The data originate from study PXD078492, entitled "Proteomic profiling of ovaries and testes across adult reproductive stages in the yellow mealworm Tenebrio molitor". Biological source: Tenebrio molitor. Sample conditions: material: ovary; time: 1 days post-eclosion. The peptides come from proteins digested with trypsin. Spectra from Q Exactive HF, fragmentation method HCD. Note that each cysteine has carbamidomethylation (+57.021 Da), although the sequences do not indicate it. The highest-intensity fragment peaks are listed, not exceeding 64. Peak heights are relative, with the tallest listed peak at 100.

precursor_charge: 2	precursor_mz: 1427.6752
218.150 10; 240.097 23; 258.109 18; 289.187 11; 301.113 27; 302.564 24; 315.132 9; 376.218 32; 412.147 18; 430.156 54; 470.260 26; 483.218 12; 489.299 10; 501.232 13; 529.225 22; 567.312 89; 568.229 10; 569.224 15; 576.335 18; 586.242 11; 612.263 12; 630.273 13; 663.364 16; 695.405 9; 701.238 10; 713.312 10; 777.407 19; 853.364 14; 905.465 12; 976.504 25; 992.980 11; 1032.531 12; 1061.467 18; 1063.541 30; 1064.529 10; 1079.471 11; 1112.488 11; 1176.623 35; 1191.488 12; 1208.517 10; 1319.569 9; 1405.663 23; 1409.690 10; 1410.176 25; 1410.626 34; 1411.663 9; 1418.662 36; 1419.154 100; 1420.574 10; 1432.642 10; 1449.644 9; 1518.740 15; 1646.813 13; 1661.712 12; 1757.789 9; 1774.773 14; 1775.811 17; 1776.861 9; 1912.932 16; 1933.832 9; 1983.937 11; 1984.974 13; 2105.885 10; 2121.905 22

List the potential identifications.
QAEQELGDAHEQLNDLSAQNSSLSAAK (98%)

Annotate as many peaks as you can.
1419.154 precursor-NH3++
1418.662 precursor-H2O++
1176.623 y12
376.218 y4
1063.541 y11
976.504 y10
240.097 internal EQ-H2O
777.407 y8
1061.467 b10-H2O
258.109 internal EQ
576.335 y6
663.364 y7
1912.932 y18
569.224 b5-NH3
1774.773 b16-NH3
853.364 b8-H2O
1646.813 y16
905.465 y9
1191.488 b11-NH3
1661.712 b15-NH3
1079.471 b10
289.187 y3
1983.937 y19
586.242 b5
489.299 y5
568.229 b5-H2O
1208.517 b11
1432.642 b13-NH3
218.150 y2
1449.644 b13